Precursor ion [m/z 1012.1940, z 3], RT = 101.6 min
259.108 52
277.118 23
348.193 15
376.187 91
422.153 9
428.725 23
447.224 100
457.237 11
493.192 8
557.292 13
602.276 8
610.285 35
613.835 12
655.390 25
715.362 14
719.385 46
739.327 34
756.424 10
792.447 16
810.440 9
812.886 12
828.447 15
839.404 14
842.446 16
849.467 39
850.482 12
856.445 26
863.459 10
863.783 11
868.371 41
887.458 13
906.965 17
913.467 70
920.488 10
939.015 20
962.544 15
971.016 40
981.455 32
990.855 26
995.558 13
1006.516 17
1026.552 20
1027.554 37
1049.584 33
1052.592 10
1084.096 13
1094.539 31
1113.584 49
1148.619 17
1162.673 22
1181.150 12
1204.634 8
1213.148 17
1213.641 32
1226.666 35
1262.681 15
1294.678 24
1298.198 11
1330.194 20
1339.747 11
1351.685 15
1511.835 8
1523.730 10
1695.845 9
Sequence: [Acetyl]-SFVAYEELIKEGDTAILSLGHGAM[Oxidation]VAVR [high]
Chemical formula: C135H216N34O43S; Explained intensity: 90%; Bond coverage: 19 of 27; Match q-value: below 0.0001; From protein: tRNA (adenine(58)-N(1))-methyltransferase catalytic subunit TRMT61A (TRMT61A, Q96FX7); Location: 2-29; Taxon: Homo sapiens; Residues whose order the peaks leave open: S1-F2, G12-D13, G22-R28
Identified fragments: 259.108: b2-H2O | 277.118: b2 | 348.193: a3 | 376.187: b3 | 422.153: internal YEE | 428.725: y8 2+ | 447.224: b4 | 457.237: y9 2+ | 493.192: internal AYEE | 557.292: y11 2+ | 610.285: b5 | 613.835: y12 2+ | 655.390: y7-CH4SO | 719.385: y7 | 739.327: b6 | 756.424: y15 2+ | 792.447: y8-CH4SO | 810.440: y17-CH4SO 2+ | 812.886: b14 2+ | 842.446: y17 2+ | 849.467: y9-CH4SO | 856.445: y8 | 868.371: b7 | 906.965: y18 2+ | 913.467: y9 | 939.015: y19-CH4SO 2+ | 971.016: y19 2+ | 981.455: b8 | 990.855: p-CH4SO 3+ | 995.558: y20-CH4SO 2+ | 1006.516: p-NH3 3+ | 1026.552: y10 | 1027.554: y20 2+ | 1049.584: y11-CH4SO | 1084.096: y21 2+ | 1094.539: b9 | 1113.584: y11 | 1148.619: y22 2+ | 1162.673: y12-CH4SO | 1204.634: b10-H2O | 1213.148: y23 2+ | 1213.641: y23 2+ M+1 | 1226.666: y12 | 1262.681: y24-CH4SO 2+ | 1294.678: y24 2+ | 1298.198: y25-CH4SO 2+ | 1330.194: y25 2+ | 1339.747: y13 | 1351.685: b11 | 1511.835: y15 | 1523.730: b13

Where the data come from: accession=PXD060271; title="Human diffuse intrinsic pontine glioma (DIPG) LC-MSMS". Sample species: Homo sapiens. Digest: trypsin. Spectra from Q Exactive HF, fragmentation method HCD.